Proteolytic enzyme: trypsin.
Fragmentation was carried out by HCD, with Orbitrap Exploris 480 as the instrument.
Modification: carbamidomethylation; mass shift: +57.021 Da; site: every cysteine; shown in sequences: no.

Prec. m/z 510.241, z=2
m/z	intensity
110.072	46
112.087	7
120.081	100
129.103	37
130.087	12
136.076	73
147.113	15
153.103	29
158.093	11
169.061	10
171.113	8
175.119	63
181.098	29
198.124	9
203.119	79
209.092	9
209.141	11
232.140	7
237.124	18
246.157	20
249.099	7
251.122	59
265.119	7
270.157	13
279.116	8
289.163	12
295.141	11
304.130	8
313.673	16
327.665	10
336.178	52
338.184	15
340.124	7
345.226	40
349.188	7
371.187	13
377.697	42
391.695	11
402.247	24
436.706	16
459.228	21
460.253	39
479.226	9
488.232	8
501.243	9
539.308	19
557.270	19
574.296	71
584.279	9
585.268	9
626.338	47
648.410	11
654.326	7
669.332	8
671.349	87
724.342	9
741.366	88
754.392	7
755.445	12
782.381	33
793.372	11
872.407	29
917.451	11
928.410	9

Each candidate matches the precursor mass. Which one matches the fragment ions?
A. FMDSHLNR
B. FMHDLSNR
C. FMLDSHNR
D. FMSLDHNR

FMDSHLNR, listed as A. The number of matched b and y ions is 12 for A, 7 for B, 7 for C and 10 for D.

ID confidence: very high, 99%
Matched peaks: 175.119 [y1], 289.163 [y2], 402.247 [y3], 539.308 [y4], 270.157 [y4 2+], 626.338 [y5], 313.673 [y5 2+], 741.366 [y6], 371.187 [y6 2+], 872.407 [y7], 436.706 [y7 2+], 279.116 [b2], 158.093 [y1-NH3], 724.342 [y6-NH3], 251.122 [a2], 338.184 [SHL internal], 340.124 [DSH internal], 110.072 [imm H], 112.087 [imm R-NH3], 120.081 [imm F]